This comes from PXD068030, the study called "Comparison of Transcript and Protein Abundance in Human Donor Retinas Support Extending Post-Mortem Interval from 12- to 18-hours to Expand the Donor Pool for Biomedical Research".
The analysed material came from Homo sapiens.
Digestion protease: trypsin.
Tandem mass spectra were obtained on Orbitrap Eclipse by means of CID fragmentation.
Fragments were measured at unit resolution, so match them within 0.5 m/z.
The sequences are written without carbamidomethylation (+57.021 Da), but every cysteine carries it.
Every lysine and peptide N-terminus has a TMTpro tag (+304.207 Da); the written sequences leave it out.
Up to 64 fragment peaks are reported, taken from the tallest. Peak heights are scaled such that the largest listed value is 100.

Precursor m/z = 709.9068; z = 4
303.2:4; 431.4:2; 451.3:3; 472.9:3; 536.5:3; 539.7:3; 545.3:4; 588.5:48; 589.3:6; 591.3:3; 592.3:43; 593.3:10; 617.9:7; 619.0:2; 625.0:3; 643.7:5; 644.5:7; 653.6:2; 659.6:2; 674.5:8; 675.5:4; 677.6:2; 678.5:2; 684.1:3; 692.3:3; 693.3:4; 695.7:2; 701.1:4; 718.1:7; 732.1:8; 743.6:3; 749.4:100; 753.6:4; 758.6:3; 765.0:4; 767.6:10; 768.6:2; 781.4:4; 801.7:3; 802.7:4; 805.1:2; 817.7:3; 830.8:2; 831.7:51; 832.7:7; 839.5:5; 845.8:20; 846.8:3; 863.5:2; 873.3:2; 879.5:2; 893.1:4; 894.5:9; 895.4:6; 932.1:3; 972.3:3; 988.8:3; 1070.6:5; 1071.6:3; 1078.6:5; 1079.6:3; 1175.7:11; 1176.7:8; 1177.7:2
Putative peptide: ATDLRPIYISVQPPSLHVLEQR
Conf.: near certain, 99%
Close rivals: none close
Mods: only the fixed ones
Formula: C122[13C]7H211N33[15N]2O36
Calculated monoisotopic mass: 2835.5932 Da
Explained intensity: 70%
Bonds covered: 10 of 21
Protein match: Guanylate kinase (GUK1, Q16774)
Location: 112-133
Neutral mass: 2835.598 Da
Order not shown by the fragments: A1-D3, L4-R5, P6-V11, P14-S15, L19-E20, Q21-R22
Identified fragments:
303.2:4 = y2; 431.4:2 = n/a; 451.3:3 = n/a; 472.9:3 = n/a; 536.5:3 = n/a; 539.7:3 = n/a; 545.3:4 = y4; 588.5:48 = y10^2+; 589.3:6 = n/a; 591.3:3 = n/a; 592.3:43 = b3; 593.3:10 = b3 13C; 617.9:7 = n/a; 619.0:2 = n/a; 625.0:3 = n/a; 643.7:5 = n/a; 644.5:7 = y5; 653.6:2 = n/a; 659.6:2 = n/a; 674.5:8 = n/a; 675.5:4 = n/a; 677.6:2 = n/a; 678.5:2 = n/a; 684.1:3 = n/a; 692.3:3 = n/a; 693.3:4 = n/a; 695.7:2 = n/a; 701.1:4 = n/a; 718.1:7 = n/a; 732.1:8 = b17^3+; 743.6:3 = n/a; 749.4:100 = y19^3+; 753.6:4 = n/a; 758.6:3 = n/a; 765.0:4 = n/a; 767.6:10 = b11^2+; 768.6:2 = n/a; 781.4:4 = y6; 801.7:3 = n/a; 802.7:4 = n/a; 805.1:2 = n/a; 817.7:3 = n/a; 830.8:2 = n/a; 831.7:51 = b12^2+; 832.7:7 = n/a; 839.5:5 = n/a; 845.8:20 = b20^3+; 846.8:3 = n/a; 863.5:2 = n/a; 873.3:2 = n/a; 879.5:2 = n/a; 893.1:4 = n/a; 894.5:9 = y7; 895.4:6 = y7 13C; 932.1:3 = n/a; 972.3:3 = b15^2+; 988.8:3 = y17^2+; 1070.6:5 = n/a; 1071.6:3 = n/a; 1078.6:5 = y9; 1079.6:3 = y9 13C; 1175.7:11 = y10; 1176.7:8 = y10 13C; 1177.7:2 = n/a